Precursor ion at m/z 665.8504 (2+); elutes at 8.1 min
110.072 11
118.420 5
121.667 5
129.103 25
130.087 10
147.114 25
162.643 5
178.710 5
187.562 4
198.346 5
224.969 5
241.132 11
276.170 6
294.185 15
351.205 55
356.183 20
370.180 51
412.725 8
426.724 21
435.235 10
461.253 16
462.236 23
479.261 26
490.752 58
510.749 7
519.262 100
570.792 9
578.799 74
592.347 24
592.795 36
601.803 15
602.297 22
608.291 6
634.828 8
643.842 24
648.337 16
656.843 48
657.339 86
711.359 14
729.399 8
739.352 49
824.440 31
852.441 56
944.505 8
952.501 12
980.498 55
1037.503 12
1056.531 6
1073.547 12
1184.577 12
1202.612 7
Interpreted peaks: 147.114: y1; 294.185: y2; 351.205: y3; 479.261: y4; 592.347: y5; 729.399: y6; 944.505: y9; 1073.547: y10; 602.297: b6; 739.352: b7; 370.180: b7^2; 852.441: b8; 426.724: b8^2; 980.498: b9; 490.752: b9^2; 1037.503: b10; 519.262: b10^2; 1184.577: b11; 592.795: b11^2; 129.103: y1-H2O; 130.087: y1-NH3; 276.170: y2-H2O; 461.253: y4-H2O; 462.236: y4-NH3; 435.235: y8-H2O^2; 1056.531: y10-NH3; 241.132: b2-NH3; 510.749: b10-NH3^2; 711.359: a7; 824.440: a8; 952.501: a9; 656.843: parent-H2O^2; 657.339: parent-NH3^2; 110.072: immonium H
Putative IDs:
- TREGGTHLQGFK [firm]
Chemical formula: C57H91N19O18
Calculated mass: 1329.6789 Da
Precursor mass error: +5.5 ppm
Backbone bonds with an ion: 8 of 11
Precursor neutral mass: 1329.686 Da

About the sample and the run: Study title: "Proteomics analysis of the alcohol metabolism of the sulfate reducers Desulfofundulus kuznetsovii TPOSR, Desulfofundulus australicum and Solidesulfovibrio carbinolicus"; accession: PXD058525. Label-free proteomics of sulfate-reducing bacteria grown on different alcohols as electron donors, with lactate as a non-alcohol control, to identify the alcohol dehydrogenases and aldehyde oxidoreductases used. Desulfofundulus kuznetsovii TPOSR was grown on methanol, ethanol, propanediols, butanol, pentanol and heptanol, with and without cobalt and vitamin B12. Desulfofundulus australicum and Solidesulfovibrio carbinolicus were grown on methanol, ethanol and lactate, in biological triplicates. Sample conditions: material: cells; genotype: wild type; treatment: electron donor: ethanol; dose: 20 mM; medium: sulfate basal medium with cobalt and vitamin B12; time: mid-exponential phase. Protease: trypsin. Measured on Orbitrap Exploris 480 (HCD).